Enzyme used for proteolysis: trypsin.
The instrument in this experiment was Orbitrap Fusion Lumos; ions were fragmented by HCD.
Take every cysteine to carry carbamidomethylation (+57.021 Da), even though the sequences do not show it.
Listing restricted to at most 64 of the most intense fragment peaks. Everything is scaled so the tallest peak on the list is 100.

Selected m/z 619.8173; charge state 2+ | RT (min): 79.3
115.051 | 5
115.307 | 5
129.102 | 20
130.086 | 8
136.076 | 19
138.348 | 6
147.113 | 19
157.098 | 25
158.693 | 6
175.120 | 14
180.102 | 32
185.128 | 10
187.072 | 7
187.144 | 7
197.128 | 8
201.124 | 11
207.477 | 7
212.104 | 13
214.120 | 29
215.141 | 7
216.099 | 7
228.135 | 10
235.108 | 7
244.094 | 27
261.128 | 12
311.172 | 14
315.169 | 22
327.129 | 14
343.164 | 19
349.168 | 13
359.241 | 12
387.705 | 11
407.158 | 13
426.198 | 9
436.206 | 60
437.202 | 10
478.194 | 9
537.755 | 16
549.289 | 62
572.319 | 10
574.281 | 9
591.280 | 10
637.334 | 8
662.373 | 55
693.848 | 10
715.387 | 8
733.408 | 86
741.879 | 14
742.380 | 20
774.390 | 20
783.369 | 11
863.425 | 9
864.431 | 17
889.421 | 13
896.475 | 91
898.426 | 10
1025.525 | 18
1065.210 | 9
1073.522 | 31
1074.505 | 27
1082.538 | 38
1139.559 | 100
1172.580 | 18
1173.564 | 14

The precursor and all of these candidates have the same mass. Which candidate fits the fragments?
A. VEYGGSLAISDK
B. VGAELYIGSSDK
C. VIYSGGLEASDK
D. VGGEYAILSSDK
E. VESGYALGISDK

Answer: D
The b and y ions that match come to 4 for A, 7 for B, 4 for C, 12 for D and 3 for E.

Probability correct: 0.99
Peaks accounted for: y1 147.113, y4 436.206, y5 549.289, y6 662.373, y7 733.408, y8 896.475, y9 1025.525, y10 1082.538, y11 1139.559, b2 157.098, b3 214.120, b4 343.164, y1-NH3 130.086, b11-H2O 1074.505, a2 129.102, a4 315.169, internal GG 115.051, internal AI 185.128, internal GE 187.072, internal LS 201.124, internal YA 235.108, internal GGE 244.094, internal GGEY 407.158, immonium Y 136.076